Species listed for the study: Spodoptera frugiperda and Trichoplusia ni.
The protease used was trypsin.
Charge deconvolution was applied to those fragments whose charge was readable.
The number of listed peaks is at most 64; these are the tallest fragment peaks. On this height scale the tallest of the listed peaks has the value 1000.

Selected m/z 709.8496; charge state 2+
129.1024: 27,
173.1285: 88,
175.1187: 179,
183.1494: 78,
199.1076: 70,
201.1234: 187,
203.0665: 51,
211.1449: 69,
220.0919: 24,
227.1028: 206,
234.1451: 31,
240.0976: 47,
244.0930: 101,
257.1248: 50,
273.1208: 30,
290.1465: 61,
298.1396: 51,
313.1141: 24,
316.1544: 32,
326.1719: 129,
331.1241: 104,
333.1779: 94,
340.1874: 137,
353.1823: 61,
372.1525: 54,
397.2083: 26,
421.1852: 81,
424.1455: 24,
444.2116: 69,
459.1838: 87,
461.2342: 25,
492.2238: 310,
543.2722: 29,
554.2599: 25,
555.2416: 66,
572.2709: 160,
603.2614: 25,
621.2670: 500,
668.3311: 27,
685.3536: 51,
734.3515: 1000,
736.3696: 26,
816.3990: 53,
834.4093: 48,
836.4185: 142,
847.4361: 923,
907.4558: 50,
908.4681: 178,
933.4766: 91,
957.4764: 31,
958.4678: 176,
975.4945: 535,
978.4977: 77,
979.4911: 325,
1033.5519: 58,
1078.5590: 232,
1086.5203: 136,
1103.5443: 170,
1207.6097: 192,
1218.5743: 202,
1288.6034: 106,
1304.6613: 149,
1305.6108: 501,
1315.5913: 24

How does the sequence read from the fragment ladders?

A precursor at m/z 709.8496 with charge 2+ means a neutral mass of 1417.685 Da.

y series, read from the C-terminus, beginning at water plus a proton (19.018):
y1 175.1187: +156.1009 = R
y2 290.1465: +115.0278 = D
y3 421.1852: +131.0387 = M
y4 492.2238: +71.0386 = A
y5 621.2670: +129.0432 = E
y6 734.3515: +113.0845 = L/I
y7 847.4361: +113.0846 = L/I
y8 975.4945: +128.0584 = Q
y9 1103.5443: +128.0498 = Q
y10 1218.5743: +115.0300 = D
y11 1305.6108: +87.0365 = S
Interval from the last y ion to the full peptide (MH+): 113.08 = L/I

The b-ion series, read from the N-terminus, with a start of 1.007 (one proton):
b2 201.1234: +200.1161 = a gap (could be L/I + S, or T + V, in either order)
b3 316.1544: +115.0310 = D
b4 444.2116: +128.0572 = Q
b5 572.2709: +128.0593 = Q
b6 685.3536: +113.0827 = L/I

ISDQQLLEAMDR, calculated mass 1417.687 Da, is the peptide that was matched. The steps do not tell L from I, so the letters chosen there are not shown by the ladders.

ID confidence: 99%
Peak labels: 734.3515 -> y6, 847.4361 -> y7, 975.4945 -> y8, 1305.6108 -> y11, 621.2670 -> y5, 492.2238 -> y4, 1218.5743 -> y10, 201.1234 -> b2, 175.1187 -> y1, 958.4678 -> y8-NH3, 1103.5443 -> y9, 572.2709 -> b5, 1086.5203 -> y9-NH3, 331.1241 -> SDQ internal, 244.0930 -> DQ internal, 173.1285 -> a2, 459.1838 -> SDQQ internal, 421.1852 -> y3, 444.2116 -> b4, 555.2416 -> b5-NH3, 290.1465 -> y2, 372.1525 -> DQQ internal, 298.1396 -> b3-H2O, 203.0665 -> SD internal, 685.3536 -> b6, 257.1248 -> QQ internal, 316.1544 -> b3, 957.4764 -> y8-H2O, 273.1208 -> y2-NH3, 543.2722 -> y9-H2O²⁺, 668.3311 -> b6-NH3, 554.2599 -> b5-H2O, 603.2614 -> y5-H2O, 313.1141 -> SDQ-H2O internal